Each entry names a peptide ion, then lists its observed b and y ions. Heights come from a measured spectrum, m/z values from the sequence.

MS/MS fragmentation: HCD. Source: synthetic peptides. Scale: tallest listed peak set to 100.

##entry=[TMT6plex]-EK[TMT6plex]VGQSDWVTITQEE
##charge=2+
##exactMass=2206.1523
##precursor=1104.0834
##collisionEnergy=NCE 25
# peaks
> [148.060,5] y1
> [277.103,13] y2
> [359.213,7] b1
> [405.162,21] y3
> [506.209,51] y4
> [601.843,44] b7++
> [619.293,12] y5
> [694.882,28] b8++
> [716.471,7] b2
> [720.341,29] y6
> [744.417,78] b9++
> [794.940,98] b10++
> [815.539,11] b3
> [819.409,5] y7
> [851.482,100] b11++
> [872.561,3] b4
> [902.006,64] b12++
> [966.036,46] b13++
> [1000.619,9] b5
> [1005.489,14] y8
> [1030.557,73] b14++
> [1087.651,5] b6
> [1120.516,1] y9
> [1202.678,28] b7
> [1388.757,7] b8
> [1487.826,14] b9
> [1588.874,4] b10
> [1701.958,5] b11

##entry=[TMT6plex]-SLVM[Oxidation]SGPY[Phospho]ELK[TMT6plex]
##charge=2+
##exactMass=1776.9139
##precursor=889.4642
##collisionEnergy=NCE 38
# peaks
> [317.202,71] b1
> [376.276,81] y1
> [430.286,100] b2
> [479.746,5] y5++
> [489.360,41] y2
> [508.257,4] y6++
> [529.355,93] b3
> [618.402,14] y3
> [676.390,11] b4
> [763.422,7] b5
> [820.444,7] b6
> [861.432,3] y4
> [958.485,20] y5
> [1015.506,26] y6
> [1102.538,17] y7
> [1249.574,2] y8

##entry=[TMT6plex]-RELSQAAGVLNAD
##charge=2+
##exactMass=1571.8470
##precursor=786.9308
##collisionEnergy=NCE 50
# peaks
> [134.045,26] y1
> [205.082,20] y2
> [386.271,44] b1
> [457.766,100] b6++
> [493.285,62] b7++
> [515.314,17] b2
> [521.796,48] b8++
> [571.330,2] b9++
> [628.398,11] b3
> [715.430,36] b4
> [843.489,39] b5
> [914.526,23] b6
> [985.563,15] b7
> [1042.584,36] b8
> [1141.653,2] b9

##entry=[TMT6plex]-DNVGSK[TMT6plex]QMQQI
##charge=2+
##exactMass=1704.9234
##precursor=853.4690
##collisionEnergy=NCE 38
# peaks
> [345.197,58] b1
> [459.240,41] b2
> [530.314,73] b6++
> [558.308,36] b3
> [594.343,67] b7++
> [615.330,9] b4
> [659.863,68] b8++
> [702.362,15] b5
> [723.892,100] b9++
> [787.922,56] b10++
> [1004.576,11] y6
> [1059.620,7] b6
> [1091.608,10] y7
> [1148.630,33] y8
> [1187.678,13] b7
> [1247.698,8] y9
> [1361.741,15] y10

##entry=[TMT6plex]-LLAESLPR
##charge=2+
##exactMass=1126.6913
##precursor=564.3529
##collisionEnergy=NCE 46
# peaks
> [175.119,49] y1
> [272.172,62] y2
> [343.254,87] b1
> [385.256,12] y3
> [456.338,74] b2
> [472.288,53] y4
> [527.375,69] b3
> [601.330,6] y5
> [656.418,100] b4
> [672.367,16] y6
> [743.450,55] b5
> [785.452,22] y7
> [856.534,3] b6

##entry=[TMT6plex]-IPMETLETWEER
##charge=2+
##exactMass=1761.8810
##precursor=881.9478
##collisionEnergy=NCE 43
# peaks
> [175.119,82] y1
> [304.162,67] y2
> [343.254,100] b1
> [433.204,8] y3
> [440.307,5] b2
> [571.348,7] b3
> [619.283,13] y4
> [700.390,12] b4
> [720.331,33] y5
> [801.438,15] b5
> [849.374,7] y6
> [914.522,4] b6
> [962.458,7] y7
> [1043.564,6] b7
> [1063.505,13] y8
> [1144.612,2] b8
> [1192.548,7] y9
> [1323.589,6] y10
> [1420.641,40] y11